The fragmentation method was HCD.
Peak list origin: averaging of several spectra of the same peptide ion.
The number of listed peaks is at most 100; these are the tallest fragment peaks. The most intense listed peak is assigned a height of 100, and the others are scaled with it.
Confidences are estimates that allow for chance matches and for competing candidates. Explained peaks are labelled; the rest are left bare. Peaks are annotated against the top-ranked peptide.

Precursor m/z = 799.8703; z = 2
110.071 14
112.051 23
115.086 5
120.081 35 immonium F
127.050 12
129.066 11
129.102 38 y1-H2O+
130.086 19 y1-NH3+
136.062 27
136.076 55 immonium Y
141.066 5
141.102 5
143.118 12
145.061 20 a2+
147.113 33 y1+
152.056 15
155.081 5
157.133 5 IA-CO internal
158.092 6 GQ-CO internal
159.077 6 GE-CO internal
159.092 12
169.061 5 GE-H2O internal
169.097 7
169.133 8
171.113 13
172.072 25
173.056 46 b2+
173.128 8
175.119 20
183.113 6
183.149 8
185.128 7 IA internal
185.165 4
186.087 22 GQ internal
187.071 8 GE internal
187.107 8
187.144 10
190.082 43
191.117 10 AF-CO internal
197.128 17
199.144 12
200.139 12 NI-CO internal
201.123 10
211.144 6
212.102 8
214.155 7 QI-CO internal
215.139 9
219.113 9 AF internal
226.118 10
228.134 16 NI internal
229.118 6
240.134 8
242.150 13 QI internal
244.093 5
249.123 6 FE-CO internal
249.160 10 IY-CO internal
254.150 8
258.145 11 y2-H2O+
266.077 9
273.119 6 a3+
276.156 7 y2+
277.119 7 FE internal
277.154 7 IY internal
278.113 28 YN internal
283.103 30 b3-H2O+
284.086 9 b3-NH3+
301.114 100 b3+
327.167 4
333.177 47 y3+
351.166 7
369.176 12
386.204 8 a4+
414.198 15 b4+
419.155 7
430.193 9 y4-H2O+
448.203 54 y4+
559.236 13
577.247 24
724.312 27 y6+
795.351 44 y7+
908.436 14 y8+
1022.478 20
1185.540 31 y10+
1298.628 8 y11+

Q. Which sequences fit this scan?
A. DGQIYNIAFEN[Deamidated]GEK
Probability correct: 0.99

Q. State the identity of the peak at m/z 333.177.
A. m/z 333.177 is y3+: the last 3 residues (GEK), charge 1+.

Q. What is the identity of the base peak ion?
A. The annotation at m/z 301.114 is b3+, which stands for the first 3 residues (DGQ), charge 1+.

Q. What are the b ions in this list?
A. b2, b3 and b4.

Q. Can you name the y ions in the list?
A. y1, y2, y3, y4, y6, y7, y8, y10 and y11.